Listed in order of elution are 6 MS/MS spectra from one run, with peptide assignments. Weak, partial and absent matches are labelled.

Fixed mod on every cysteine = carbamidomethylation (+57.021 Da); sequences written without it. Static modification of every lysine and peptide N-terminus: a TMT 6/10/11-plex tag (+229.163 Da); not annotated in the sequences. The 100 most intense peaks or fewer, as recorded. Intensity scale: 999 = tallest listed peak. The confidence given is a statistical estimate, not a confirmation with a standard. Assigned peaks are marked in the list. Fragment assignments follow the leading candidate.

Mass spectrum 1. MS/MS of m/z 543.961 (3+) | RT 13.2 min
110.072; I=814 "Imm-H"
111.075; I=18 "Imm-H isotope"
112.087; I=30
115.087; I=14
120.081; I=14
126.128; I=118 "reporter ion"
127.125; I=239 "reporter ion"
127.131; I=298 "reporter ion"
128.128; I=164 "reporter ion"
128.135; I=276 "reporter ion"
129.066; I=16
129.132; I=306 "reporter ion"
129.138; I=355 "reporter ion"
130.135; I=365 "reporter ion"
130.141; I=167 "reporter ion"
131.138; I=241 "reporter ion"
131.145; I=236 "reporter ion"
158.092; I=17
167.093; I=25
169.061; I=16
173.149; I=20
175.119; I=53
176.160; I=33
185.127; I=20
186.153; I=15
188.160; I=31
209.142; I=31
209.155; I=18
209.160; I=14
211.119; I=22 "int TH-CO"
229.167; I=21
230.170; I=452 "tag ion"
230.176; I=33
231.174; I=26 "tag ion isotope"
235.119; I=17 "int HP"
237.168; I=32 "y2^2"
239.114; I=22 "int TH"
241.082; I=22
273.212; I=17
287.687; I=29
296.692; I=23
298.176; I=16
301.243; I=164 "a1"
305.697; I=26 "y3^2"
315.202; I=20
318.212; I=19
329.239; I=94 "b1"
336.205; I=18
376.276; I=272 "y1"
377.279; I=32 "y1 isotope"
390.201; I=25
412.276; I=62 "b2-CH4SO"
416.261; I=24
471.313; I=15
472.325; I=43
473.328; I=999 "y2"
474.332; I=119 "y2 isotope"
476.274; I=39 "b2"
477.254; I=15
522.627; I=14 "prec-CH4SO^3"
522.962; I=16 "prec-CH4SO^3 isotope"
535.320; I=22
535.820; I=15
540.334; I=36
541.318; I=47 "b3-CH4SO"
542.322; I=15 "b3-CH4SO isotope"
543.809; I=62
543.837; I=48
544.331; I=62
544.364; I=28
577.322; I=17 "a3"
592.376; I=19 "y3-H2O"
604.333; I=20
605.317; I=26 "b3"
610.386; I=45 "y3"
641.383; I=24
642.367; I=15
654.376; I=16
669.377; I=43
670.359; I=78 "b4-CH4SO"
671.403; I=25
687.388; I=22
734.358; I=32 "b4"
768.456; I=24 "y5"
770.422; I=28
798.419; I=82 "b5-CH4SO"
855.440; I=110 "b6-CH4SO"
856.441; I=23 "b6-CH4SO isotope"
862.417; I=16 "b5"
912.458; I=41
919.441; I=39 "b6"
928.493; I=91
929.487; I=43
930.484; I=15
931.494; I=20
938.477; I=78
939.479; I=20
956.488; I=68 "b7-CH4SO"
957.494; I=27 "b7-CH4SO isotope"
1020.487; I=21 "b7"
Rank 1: VM[Oxidation]Q[Deamidated]EQGTHPK - strong; VM[Oxidation]QEQ[Deamidated]GTHPK - very weak
Modifications: oxidation on M2 and deamidation on Q3
Share of listed intensity explained: 82%
Protein match: Myosin-9 (MYH9, P35579)
Neutral mass: 1628.861 Da

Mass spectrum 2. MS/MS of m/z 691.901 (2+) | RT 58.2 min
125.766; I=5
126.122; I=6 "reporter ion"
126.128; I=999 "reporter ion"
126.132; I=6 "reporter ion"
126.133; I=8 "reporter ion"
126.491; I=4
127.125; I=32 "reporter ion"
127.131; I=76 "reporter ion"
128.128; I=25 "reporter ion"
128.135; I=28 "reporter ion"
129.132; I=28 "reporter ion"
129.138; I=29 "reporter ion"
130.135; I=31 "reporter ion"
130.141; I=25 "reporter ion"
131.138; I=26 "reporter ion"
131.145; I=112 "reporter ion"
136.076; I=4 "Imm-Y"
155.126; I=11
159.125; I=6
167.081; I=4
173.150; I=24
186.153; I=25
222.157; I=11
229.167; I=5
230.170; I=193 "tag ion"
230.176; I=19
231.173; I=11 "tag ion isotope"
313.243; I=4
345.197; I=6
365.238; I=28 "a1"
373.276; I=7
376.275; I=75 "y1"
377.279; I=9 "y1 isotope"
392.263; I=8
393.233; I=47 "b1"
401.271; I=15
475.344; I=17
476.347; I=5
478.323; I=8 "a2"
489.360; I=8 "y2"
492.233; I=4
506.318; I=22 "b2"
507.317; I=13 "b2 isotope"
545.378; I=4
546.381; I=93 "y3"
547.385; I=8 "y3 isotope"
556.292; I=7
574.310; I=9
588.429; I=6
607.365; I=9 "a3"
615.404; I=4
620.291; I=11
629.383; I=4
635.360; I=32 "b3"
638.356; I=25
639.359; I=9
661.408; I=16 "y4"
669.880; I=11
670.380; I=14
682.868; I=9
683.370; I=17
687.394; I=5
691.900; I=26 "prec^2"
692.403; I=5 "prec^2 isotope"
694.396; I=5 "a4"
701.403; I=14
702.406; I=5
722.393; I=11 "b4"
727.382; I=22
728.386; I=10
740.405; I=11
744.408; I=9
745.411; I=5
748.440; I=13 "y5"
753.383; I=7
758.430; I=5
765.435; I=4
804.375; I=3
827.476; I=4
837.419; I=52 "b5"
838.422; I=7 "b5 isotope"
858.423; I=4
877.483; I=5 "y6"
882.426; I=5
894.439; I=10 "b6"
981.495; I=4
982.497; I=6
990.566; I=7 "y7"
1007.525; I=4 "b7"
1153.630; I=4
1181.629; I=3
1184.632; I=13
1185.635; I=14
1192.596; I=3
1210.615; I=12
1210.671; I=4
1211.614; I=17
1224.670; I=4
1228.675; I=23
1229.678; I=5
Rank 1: YLESN[Deamidated]GIK - very strong
Modifications: deamidation on N5
Share of listed intensity explained: 80%
Protein match: Carbamoyl-phosphate synthase [ammonia], mitochondrial (CPS1, P31327)
Neutral mass: 1381.787 Da

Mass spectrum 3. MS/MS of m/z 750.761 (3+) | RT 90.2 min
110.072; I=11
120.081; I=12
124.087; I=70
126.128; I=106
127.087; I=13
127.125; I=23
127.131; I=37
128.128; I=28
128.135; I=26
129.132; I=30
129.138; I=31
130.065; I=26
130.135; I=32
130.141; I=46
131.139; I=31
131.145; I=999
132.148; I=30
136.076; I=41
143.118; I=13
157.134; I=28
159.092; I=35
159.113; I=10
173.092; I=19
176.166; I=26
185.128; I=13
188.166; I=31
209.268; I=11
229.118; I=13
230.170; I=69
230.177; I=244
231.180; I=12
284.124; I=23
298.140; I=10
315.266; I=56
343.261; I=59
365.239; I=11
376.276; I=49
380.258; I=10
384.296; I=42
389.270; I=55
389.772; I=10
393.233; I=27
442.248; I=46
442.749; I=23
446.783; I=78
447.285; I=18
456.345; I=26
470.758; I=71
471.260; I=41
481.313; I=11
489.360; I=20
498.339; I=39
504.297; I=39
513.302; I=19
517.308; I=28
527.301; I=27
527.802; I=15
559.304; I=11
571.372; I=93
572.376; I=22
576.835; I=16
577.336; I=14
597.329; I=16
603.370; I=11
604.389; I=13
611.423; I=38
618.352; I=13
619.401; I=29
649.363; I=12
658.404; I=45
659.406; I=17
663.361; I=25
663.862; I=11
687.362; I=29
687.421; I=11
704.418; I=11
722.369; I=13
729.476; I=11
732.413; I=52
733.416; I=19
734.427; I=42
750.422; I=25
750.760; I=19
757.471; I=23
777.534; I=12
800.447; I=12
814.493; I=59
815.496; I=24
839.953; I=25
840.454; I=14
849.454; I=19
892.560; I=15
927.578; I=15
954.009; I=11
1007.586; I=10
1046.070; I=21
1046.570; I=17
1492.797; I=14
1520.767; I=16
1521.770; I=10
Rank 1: unidentified
Neutral mass: 2249.261 Da

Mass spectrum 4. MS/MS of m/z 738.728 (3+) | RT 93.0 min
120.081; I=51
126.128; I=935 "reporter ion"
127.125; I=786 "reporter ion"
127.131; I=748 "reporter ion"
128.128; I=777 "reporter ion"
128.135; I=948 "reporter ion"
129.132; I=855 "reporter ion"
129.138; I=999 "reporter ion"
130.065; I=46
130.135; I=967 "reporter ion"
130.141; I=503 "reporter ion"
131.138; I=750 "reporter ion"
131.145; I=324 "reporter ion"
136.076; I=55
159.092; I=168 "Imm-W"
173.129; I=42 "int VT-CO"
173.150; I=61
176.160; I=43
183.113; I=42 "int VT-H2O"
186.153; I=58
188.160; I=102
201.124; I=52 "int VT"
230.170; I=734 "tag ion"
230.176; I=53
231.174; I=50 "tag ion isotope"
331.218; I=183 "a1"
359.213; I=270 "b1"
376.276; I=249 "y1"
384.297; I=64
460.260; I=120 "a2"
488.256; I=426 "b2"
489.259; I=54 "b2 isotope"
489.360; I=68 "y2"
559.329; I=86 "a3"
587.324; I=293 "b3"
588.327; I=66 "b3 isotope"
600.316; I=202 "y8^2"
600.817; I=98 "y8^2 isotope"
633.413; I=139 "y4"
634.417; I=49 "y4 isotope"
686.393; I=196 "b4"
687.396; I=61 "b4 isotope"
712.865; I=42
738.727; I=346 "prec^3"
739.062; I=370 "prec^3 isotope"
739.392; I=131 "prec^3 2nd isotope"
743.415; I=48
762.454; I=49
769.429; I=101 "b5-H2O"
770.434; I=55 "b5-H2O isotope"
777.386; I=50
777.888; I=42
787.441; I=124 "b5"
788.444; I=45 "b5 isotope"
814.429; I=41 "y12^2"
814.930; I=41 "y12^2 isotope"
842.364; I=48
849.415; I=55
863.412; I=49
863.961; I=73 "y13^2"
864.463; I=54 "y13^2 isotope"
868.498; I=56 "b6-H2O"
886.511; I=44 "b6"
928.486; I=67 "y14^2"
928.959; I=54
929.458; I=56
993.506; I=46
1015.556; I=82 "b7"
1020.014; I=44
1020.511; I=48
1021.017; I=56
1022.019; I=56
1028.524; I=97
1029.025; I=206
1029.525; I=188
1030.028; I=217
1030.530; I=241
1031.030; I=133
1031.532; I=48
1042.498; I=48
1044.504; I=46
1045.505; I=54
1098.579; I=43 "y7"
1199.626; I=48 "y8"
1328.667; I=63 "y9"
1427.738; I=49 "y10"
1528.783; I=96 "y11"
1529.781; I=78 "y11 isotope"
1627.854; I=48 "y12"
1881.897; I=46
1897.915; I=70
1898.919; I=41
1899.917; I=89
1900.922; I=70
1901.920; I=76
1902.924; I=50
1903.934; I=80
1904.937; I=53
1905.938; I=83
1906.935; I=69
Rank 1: EEVVTVETWQEGSLK with a sodium ion in place of a proton (+21.982 Da) (unlocalised) - strong
Protein match: Glutathione S-transferase P (GSTP1, P09211)
Neutral mass: 2213.162 Da

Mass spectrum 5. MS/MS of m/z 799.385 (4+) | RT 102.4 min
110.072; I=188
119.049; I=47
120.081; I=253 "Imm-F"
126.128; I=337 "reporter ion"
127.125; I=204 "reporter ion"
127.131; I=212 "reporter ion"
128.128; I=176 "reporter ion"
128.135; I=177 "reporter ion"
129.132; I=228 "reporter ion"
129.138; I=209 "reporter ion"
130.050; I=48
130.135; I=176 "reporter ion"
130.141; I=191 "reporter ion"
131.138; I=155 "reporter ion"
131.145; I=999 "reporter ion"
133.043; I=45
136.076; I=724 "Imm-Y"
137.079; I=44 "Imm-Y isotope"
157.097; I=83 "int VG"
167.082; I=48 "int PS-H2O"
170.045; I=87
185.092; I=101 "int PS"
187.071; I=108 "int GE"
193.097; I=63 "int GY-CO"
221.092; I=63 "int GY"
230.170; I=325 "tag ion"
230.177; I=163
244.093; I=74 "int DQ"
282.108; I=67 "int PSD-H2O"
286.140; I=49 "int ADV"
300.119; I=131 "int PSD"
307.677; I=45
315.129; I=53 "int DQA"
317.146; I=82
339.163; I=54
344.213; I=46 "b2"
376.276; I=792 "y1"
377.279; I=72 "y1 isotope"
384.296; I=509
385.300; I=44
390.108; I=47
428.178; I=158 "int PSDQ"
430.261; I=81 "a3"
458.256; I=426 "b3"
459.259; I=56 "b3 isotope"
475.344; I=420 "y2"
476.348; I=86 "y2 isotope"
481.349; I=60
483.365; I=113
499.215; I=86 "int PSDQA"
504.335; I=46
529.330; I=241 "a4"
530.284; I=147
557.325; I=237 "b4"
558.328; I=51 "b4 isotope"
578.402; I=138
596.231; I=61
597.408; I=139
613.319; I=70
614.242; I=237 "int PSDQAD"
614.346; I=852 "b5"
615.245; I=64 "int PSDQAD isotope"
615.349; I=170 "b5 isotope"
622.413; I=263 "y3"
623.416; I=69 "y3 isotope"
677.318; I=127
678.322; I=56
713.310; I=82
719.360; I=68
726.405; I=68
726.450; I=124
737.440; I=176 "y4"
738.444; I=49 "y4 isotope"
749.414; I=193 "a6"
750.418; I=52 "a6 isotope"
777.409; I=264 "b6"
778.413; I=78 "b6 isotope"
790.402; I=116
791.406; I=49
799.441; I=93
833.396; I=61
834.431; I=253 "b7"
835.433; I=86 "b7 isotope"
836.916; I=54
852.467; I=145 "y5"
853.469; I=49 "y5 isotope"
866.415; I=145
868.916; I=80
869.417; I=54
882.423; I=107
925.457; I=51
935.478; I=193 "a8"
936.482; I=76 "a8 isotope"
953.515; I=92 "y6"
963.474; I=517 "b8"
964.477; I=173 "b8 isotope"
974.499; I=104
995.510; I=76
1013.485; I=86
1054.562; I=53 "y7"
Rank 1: GGNVGYGEPSDQADVVMSM[Oxidation]TTDDFVK selected as M+1 - weak; GGNVGYGEPSDQADVVM[Oxidation]SMTTDDFVK selected as M+1 - weak
Protein match: Hydroxysteroid dehydrogenase-like protein 2 (HSDL2, Q6YN16)
Neutral mass: 3193.511 Da (M+1 peak)

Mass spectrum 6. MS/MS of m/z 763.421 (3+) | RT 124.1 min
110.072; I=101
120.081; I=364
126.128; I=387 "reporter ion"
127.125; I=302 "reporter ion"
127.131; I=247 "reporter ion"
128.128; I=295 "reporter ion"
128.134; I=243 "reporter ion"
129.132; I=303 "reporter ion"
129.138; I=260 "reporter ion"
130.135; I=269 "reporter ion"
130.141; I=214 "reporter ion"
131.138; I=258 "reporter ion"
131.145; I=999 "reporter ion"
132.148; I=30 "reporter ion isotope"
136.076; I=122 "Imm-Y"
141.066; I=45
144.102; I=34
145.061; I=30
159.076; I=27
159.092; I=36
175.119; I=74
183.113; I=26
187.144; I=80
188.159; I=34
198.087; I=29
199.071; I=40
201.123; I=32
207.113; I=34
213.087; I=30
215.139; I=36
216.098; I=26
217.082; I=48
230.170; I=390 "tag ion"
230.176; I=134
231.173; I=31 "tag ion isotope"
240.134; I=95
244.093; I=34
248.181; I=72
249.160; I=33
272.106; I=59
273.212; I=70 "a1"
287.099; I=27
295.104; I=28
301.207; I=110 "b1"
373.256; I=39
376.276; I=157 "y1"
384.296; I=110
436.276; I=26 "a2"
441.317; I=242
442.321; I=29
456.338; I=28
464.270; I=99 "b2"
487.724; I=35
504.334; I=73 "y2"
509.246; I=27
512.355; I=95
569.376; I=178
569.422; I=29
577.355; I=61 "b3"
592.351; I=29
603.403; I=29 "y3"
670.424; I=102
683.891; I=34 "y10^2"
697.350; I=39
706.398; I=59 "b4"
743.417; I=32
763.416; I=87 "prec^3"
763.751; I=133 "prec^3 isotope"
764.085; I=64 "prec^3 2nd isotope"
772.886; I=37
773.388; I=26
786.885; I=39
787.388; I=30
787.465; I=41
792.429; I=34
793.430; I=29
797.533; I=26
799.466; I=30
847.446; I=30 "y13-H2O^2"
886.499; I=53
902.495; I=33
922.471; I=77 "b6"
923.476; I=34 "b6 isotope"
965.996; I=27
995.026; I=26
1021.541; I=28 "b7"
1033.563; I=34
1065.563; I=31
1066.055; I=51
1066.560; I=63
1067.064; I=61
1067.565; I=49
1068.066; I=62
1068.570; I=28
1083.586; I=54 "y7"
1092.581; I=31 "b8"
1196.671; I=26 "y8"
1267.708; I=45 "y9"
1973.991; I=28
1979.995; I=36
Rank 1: AYLESEVAISEELVQK plus a sodium ion in place of a proton (+21.982 Da), site not determined - strong
Protein match: Reticulon-4 (RTN4, Q9NQC3)
Neutral mass: 2287.241 Da

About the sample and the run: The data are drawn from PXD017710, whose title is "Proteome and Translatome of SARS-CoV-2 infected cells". The material is from Homo sapiens. Human cells were infected with SARS-CoV-2 and their proteome and translatome were profiled at 2, 6, 10 and 24 hours after infection. Samples were multiplexed with TMT labelling, with a bridge channel of control sample, and the pooled multiplex was fractionated by high-pH reversed-phase chromatography. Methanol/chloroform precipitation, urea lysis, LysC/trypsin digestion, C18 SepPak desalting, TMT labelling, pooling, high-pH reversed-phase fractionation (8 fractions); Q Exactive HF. Conditions of this sample: run type: fraction series; material: cells; fraction: 3. The proteins were cleaved with trypsin. Instrument: Q Exactive HF, HCD.